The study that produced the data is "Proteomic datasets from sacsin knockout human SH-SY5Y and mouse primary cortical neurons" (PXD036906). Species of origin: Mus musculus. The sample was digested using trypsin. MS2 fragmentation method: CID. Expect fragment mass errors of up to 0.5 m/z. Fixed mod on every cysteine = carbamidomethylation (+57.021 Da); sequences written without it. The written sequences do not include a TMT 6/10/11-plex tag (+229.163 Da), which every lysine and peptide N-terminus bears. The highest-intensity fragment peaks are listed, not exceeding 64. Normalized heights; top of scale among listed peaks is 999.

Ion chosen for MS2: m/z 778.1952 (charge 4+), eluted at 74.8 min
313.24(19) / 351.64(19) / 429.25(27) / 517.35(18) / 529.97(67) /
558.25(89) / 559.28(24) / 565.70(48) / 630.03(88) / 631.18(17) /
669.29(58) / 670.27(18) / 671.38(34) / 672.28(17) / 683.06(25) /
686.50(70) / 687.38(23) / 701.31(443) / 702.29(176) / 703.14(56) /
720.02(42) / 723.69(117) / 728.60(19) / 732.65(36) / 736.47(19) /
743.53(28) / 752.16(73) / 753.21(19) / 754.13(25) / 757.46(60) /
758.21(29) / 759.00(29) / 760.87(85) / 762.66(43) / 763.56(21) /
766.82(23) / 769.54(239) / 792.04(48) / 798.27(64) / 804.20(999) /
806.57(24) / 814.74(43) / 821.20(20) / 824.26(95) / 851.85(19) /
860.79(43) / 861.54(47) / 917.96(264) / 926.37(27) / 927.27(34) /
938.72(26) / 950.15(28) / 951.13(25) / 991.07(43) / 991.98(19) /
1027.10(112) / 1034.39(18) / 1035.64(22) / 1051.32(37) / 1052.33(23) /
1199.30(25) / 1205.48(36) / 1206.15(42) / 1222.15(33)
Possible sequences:
  TQPIPAPVEDSVSSTIEAKPDLK, probability 0.99
Modified residues: only the fixed ones; Monoisotopic mass: 3108.7527 Da; Taxon: Mus musculus; Order not fixed by the main ion series: T1-I4, P5-S11, S13-I16, A18-K19, P20-K23
Fragment matches:
- 701.31: y4
- 630.03: y7 2+ +EAK
- 824.26: y11 2+
- 669.29: b4
- 683.06: b11 2+
- 732.65: b12 2+ +V
- 991.07: b17 2+
- 723.69: b12-H2O 2+
- 917.96: b16-H2O 2+ or b16-NH3 2+
- 670.27: b4 isotope
- 702.29: y4 isotope